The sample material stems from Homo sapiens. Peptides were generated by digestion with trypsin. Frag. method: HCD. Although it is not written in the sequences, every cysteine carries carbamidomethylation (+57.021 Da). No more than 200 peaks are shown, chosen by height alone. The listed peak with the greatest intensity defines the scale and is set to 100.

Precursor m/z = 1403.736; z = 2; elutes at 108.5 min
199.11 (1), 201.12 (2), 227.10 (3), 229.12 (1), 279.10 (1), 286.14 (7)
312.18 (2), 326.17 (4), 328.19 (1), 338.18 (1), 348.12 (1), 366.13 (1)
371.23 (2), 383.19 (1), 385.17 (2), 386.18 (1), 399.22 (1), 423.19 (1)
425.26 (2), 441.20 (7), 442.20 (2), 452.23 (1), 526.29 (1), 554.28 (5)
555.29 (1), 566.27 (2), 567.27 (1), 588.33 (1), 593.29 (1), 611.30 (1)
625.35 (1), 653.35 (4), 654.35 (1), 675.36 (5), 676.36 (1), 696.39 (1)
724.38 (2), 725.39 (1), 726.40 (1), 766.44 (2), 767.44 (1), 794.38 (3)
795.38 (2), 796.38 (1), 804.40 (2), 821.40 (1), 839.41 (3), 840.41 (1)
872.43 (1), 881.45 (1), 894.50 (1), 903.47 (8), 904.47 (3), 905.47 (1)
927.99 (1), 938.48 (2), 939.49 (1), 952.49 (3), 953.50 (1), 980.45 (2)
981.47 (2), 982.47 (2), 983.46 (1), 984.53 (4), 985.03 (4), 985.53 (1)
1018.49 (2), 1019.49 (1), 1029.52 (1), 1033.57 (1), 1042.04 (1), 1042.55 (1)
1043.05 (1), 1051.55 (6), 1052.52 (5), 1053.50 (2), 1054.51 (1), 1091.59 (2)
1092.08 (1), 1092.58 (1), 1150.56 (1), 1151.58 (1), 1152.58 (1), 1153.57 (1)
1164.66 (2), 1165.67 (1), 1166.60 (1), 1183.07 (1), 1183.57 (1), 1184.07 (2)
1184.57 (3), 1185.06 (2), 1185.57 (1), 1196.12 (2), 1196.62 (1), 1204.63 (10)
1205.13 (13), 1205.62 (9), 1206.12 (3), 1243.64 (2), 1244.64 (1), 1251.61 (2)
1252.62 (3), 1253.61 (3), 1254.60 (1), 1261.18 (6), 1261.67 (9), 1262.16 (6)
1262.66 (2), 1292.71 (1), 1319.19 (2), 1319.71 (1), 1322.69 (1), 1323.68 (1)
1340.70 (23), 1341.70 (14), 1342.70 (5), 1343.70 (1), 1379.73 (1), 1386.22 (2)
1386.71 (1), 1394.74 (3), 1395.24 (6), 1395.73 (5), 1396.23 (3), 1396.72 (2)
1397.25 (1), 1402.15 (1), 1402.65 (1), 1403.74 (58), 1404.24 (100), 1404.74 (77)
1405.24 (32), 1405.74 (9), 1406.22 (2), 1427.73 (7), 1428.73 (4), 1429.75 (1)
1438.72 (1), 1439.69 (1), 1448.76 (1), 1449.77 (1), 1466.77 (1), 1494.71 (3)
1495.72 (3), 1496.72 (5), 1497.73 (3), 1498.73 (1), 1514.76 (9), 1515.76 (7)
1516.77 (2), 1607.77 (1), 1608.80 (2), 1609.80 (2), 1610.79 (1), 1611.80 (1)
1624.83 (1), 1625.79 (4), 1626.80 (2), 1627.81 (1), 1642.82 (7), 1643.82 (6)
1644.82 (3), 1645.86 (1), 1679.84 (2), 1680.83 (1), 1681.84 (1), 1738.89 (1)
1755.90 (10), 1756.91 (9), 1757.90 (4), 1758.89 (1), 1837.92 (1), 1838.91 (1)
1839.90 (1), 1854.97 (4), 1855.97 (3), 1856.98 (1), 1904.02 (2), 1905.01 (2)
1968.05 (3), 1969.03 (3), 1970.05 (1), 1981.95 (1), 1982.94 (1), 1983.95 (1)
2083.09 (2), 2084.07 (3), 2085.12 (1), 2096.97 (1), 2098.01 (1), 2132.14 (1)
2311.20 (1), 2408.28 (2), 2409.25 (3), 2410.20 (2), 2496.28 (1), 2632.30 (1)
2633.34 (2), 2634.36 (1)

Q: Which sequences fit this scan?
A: GLDIPEVDLVIQSSPPKDVESYIHR
Match confidence: near certain

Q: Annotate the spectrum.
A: 312.18: y2 | 425.26: y3 | 588.33: y4 | 675.36: y5 | 804.40: y6 | 903.47: y7 | 1018.49: y8 | 1243.64: y10 | 1340.70: y11 | 1427.73: y12 | 1514.76: y13 | 1642.82: y14 | 1755.90: y15 | 1854.97: y16 | 927.99: y16 2+ | 1968.05: y17 | 984.53: y17 2+ | 2083.09: y18 | 1042.04: y18 2+ | 1091.59: y19 2+ | 2311.20: y20 | 2408.28: y21 | 1204.63: y21 2+ | 1261.18: y22 2+ | 286.14: b3 | 399.22: b4 | 724.38: b7 | 839.41: b8 | 952.49: b9 | 1051.55: b10 | 1164.66: b11 | 1292.71: b12 | 1379.73: b13 | 1466.77: b14 | 1904.02: b18 | 2132.14: b20 | 2632.30: b24 | 1322.69: y11-H2O | 1323.68: y11-NH3 | 1496.72: y13-H2O | 1624.83: y14-H2O | 1625.79: y14-NH3 | 1738.89: y15-NH3 | 1837.92: y16-NH3 | 1196.12: y21-NH3 2+ | 821.40: b8-H2O | 1033.57: b10-H2O | 1448.76: b14-H2O | 1449.77: b14-NH3 | 371.23: a4 | 696.39: a7 | 1394.74: p-H2O 2+ | 1403.74: p 2+ | 199.11: internal PE-CO | 201.12: internal LD-CO | 227.10: internal PE | 229.12: internal LD | 326.17: internal DIP | 328.19: internal VDL | 441.20: internal PEVD | 554.28: internal PEVDL | 653.35: internal PEVDLV | 442.20: internal PEVD M+1 | 555.29: internal PEVDL M+1 | 654.35: internal PEVDLV M+1 | 676.36: y5 M+1 | 725.39: b7 M+1 | 840.41: b8 M+1 | 904.47: y7 M+1 | 905.47: y7 M+2 | 953.50: b9 M+1 | 985.03: y17 2+ M+1 | 985.53: y17 2+ M+2 | 1019.49: y8 M+1 | 1042.55: y18 2+ M+1 | 1043.05: y18 2+ M+2 | 1165.67: b11 M+1 | 1196.62: y21-NH3 2+ M+1 | 1205.13: y21 2+ M+1 | 1205.62: y21 2+ M+2 | 1206.12: y21 2+ M+3 | 1244.64: y10 M+1 | 1261.67: y22 2+ M+1 | 1341.70: y11 M+1 | 1342.70: y11 M+2 | 1395.24: p-H2O 2+ M+1 | 1395.73: p-H2O 2+ M+2 | 1396.23: p-H2O 2+ M+3 | 1404.24: p 2+ M+1 | 1404.74: p 2+ M+2 | 1405.24: p 2+ M+3 | 1428.73: y12 M+1 | 1497.73: y13-H2O M+1 | 1498.73: y13-H2O M+2 | 1515.76: y13 M+1 | 1516.77: y13 M+2 | 1626.80: y14-NH3 M+1 | 1627.81: y14-NH3 M+2 | 1643.82: y14 M+1 | 1644.82: y14 M+2 | 1756.91: y15 M+1 | 1855.97: y16 M+1 | 1856.98: y16 M+2 | 1905.01: b18 M+1

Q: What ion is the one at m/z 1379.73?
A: m/z 1379.73: b13, the first 13 residues (GLDIPEVDLVIQS), charge 1+.